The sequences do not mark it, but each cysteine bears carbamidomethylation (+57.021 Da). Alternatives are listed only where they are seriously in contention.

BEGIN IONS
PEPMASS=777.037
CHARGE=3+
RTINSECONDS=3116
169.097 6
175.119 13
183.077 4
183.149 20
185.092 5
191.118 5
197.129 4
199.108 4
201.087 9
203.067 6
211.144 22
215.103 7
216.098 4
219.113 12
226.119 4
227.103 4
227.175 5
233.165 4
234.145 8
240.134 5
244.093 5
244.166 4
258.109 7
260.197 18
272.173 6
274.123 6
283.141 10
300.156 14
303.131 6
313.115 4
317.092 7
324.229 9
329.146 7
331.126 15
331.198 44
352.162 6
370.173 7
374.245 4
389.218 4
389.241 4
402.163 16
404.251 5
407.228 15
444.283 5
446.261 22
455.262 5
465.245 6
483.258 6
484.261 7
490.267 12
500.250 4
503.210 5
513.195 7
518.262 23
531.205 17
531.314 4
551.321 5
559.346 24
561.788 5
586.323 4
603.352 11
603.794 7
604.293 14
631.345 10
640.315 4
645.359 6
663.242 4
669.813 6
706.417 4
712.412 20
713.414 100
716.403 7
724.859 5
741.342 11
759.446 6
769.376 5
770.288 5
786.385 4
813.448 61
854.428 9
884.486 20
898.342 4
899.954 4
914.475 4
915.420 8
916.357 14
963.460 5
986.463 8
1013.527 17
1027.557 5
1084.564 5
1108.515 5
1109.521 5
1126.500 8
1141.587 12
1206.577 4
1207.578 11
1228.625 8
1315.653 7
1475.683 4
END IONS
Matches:
#1 SDQAEPIICSSGAEAPANSLPSK (confidence 99%)
Elemental formula: C96H157N27O38S | Calculated mass: 2328.0904 Da | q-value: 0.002 | Source protein: Mitochondrial antiviral-signaling protein (MAVS, Q7Z434) | Species: Homo sapiens | Precursor neutral mass: 2328.089 Da
Fragment annotation: b2 = 203.067, internal-SGA = 216.098, y2 = 234.145, internal-APA = 240.134, internal-GAE = 258.109, internal-PAN = 283.141, a3 = 303.131, b3-H2O = 313.115, internal-PII = 324.229, internal-QAE = 329.146, b3 = 331.126, y3 = 331.198, internal-PANS = 370.173, b4 = 402.163, y8^2 = 407.228, y4 = 444.283, internal-PANSL = 483.258, internal-PIIC = 484.261, a5 = 503.210, b5-H2O = 513.195, b5 = 531.205, y5 = 531.314, y6 = 645.359, b7 = 741.342, y8 = 813.448, b8 = 854.428, y9 = 884.486, y18^2 = 899.954, y10 = 1013.527, y11 = 1084.564, y12 = 1141.587, y13 = 1228.625, y14 = 1315.653, y15 = 1475.683

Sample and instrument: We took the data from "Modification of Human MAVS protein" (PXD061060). The sample was prepared from Homo sapiens. The sample: strain: HEK293; material: immunoprecipitated MAVS protein gel band; genotype: MAVS overexpression (plasmid transfection); time: 24 h after transfection; extract: MAVS immunoprecipitation, in-gel trypsin digest. The proteins were cleaved with trypsin. The fragmentation method was HCD, and the measurements were made on Orbitrap Exploris 480.